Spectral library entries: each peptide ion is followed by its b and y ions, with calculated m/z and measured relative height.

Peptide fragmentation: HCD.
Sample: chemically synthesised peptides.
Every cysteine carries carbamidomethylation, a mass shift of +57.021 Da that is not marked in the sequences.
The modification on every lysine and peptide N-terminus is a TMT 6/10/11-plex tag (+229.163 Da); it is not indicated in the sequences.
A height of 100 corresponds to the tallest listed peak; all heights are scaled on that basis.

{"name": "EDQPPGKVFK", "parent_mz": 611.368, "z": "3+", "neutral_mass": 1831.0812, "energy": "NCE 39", "mass": [359.213,376.276,474.240,490.339,518.850,523.344,567.376,602.298,605.845,615.902,622.413,655.379,679.932,699.351,728.914,737.445,1036.692,1133.745,1230.797], "rel": [21.0,22.0,100.0,4.0,6.0,22.0,28.0,54.0,17.0,84.0,14.0,8.0,15.0,7.0,4.0,8.0,3.0,8.0,3.0], "label": ["b(1)","y(1)","b(2)","y(4)++","y(5)++","y(2)","y(6)++","b(3)","b(7)++","y(7)++","y(3)","b(8)++","y(8)++","b(4)","b(9)++","y(9)++","y(5)","y(6)","y(7)"]}

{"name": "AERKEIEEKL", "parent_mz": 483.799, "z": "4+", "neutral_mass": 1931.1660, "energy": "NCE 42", "mass": [132.102,293.679,301.207,315.208,358.222,395.917,430.250,438.931,481.945,489.360,501.648,536.829,544.663,586.351,618.402,657.893,673.918,722.414,747.445,860.529], "rel": [36.2,21.3,34.0,12.8,61.7,6.4,46.8,34.0,23.4,100.0,19.2,10.6,8.5,61.7,83.0,23.4,14.9,38.3,78.7,25.5], "label": ["y(1)","b(3)++","b(1)","b(4)+++","b(5)+++","b(6)+++","b(2)","b(7)+++","b(8)+++","y(2)","y(8)+++","b(5)++","y(9)+++","b(3)","y(3)","b(7)++","y(7)++","b(8)++","y(4)","y(5)"]}

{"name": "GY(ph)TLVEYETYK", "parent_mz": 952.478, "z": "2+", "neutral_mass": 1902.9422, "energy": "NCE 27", "mass": [287.192,376.276,530.221,539.339,631.269,640.387,744.353,769.429,843.422,932.493,972.464,1061.535,1135.527,1160.604,1264.570,1374.735], "rel": [25.0,100.0,17.0,42.0,25.0,68.0,35.0,30.0,87.0,65.0,68.0,70.0,20.0,26.0,37.0,14.0], "label": ["b(1)","y(1)","b(2)","y(2)","b(3)","y(3)","b(4)","y(4)","b(5)","y(5)","b(6)","y(6)","b(7)","y(7)","b(8)","y(9)"]}

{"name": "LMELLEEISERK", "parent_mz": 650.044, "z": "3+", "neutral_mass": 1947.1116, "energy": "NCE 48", "mass": [266.692,331.213,343.254,374.729,376.276,431.271,474.295,495.793,532.377,560.314,603.337,616.856,661.419,673.398,716.421,737.919,748.451,786.929,803.440,829.505,861.536,958.548,990.578], "rel": [27.0,4.0,63.0,5.0,60.0,22.0,33.0,10.0,8.0,3.0,100.0,3.0,2.0,6.0,65.0,3.0,6.0,1.0,7.0,25.0,6.0,10.0,2.0], "label": ["y(2)++","y(3)++","b(1)","y(4)++","y(1)","y(5)++","b(2)","y(6)++","y(2)","y(7)++","b(3)","y(8)++","y(3)","y(9)++","b(4)","y(10)++","y(4)","b(11)++","y(11)++","b(5)","y(5)","b(6)","y(6)"]}

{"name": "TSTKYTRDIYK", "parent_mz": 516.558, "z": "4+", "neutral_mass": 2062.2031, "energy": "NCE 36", "mass": [270.173,331.218,376.276,432.927,438.781,462.279,471.270,508.964,512.803,515.645,519.298,520.313,539.339,549.327,563.319,570.837,578.338,594.335,652.423,706.401,767.450,867.004], "rel": [9.0,6.0,39.0,32.0,53.0,6.0,100.0,6.0,9.0,3.0,2.0,30.0,63.0,7.0,5.0,14.0,12.0,3.0,18.0,2.0,9.0,2.0], "label": ["y(2)++","b(1)","y(1)","b(7)+++","b(4)++","y(5)++","b(8)+++","b(9)+++","y(6)++","y(8)+++","b(3)","b(5)++","y(2)","y(9)+++","b(10)+++","b(6)++","y(10)+++","y(7)++","y(3)","b(8)++","y(4)","y(10)++"]}

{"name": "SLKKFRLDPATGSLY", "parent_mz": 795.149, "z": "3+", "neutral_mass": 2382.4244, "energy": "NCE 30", "mass": [182.081,295.165,317.202,540.266,572.905,646.439,708.356,724.489,838.545,922.590,973.114,1001.624,1045.141,1101.682], "rel": [20.5,13.6,1.1,2.3,1.1,1.1,23.9,2.3,100.0,4.5,3.4,8.0,30.7,5.7], "label": ["y(1)","y(2)","b(1)","y(5)","b(4)++","b(5)++","y(7)","b(6)++","b(8)++","b(10)++","b(11)++","b(12)++","b(13)++","b(14)++"]}

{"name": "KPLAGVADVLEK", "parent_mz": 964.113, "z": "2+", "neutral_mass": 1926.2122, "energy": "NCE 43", "mass": [376.276,505.318,512.850,587.428,605.882,618.402,684.481,717.471,797.565,832.498,868.602,903.535,925.624,1024.692,1059.625,1130.662,1210.756,1340.799], "rel": [50.0,30.0,5.0,100.0,22.0,23.0,6.0,29.0,11.0,8.0,11.0,12.0,7.0,6.0,4.0,6.0,18.0,21.0], "label": ["y(1)","y(2)","b(6)++","b(1)","b(8)++","y(3)","b(2)","y(4)","b(3)","y(5)","b(4)","y(6)","b(5)","b(6)","y(8)","y(9)","b(8)","y(11)"]}

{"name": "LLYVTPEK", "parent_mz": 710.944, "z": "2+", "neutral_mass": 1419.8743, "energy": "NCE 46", "mass": [343.254,376.276,456.338,505.318,602.371,619.402,703.419,718.470,802.487,819.518,965.551], "rel": [100.0,37.0,76.0,9.0,41.0,45.0,11.0,9.0,3.0,2.0,1.0], "label": ["b(1)","y(1)","b(2)","y(2)","y(3)","b(3)","y(4)","b(4)","y(5)","b(5)","y(6)"]}

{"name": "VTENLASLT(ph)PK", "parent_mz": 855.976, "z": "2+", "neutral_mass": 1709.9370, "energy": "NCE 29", "mass": [329.239,376.276,430.286,473.328,559.329,673.372,786.456,854.459,857.493,925.496,944.525,1057.609,1382.713], "rel": [8.0,13.0,3.0,100.0,6.0,5.0,7.0,2.0,11.0,2.0,6.0,4.0,1.0], "label": ["b(1)","y(1)","b(2)","y(2)","b(3)","b(4)","b(5)","y(5)","b(6)","y(6)","b(7)","b(8)","y(10)"]}